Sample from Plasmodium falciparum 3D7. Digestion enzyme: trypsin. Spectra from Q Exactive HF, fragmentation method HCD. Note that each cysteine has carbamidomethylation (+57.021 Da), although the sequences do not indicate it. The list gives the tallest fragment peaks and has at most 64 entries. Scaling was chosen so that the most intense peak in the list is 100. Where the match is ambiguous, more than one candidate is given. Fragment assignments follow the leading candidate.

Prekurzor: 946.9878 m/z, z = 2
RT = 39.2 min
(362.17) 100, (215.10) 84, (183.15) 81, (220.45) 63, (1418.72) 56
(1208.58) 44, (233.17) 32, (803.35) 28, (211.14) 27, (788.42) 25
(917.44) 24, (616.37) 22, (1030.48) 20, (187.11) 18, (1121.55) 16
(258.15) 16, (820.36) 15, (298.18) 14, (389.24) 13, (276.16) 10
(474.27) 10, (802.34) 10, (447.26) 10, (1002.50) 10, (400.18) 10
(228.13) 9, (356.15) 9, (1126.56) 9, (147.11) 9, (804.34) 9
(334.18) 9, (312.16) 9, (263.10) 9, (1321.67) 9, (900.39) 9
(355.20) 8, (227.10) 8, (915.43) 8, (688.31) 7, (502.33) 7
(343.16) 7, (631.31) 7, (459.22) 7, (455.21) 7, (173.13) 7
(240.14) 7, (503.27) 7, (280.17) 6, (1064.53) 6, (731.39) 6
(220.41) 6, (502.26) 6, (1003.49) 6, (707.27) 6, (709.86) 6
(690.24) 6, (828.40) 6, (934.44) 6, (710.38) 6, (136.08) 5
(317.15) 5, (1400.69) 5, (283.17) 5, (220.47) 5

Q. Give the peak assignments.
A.
147.11,y1
183.15,IP-CO internal
187.11,a2
211.14,IP internal
215.10,b2
228.13,NL internal
258.15,y2-H2O
263.10,DF internal
276.16,y2
280.17,PIS-H2O internal
298.18,PIS internal
334.18,a3
343.16,DNL internal
355.20,PISG internal
362.17,b3
389.24,y3
400.18,GDNL internal
502.33,y4
616.37,y5
631.31,PISGFE internal
709.86,y13++
731.39,y6
788.42,y7
917.44,y8
1064.53,y9
1121.55,y10
1208.58,y11
1321.67,y12
1400.69,y13-H2O
1418.72,y13

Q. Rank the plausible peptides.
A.
1. VDFIPISGFEGDNLIEK	99%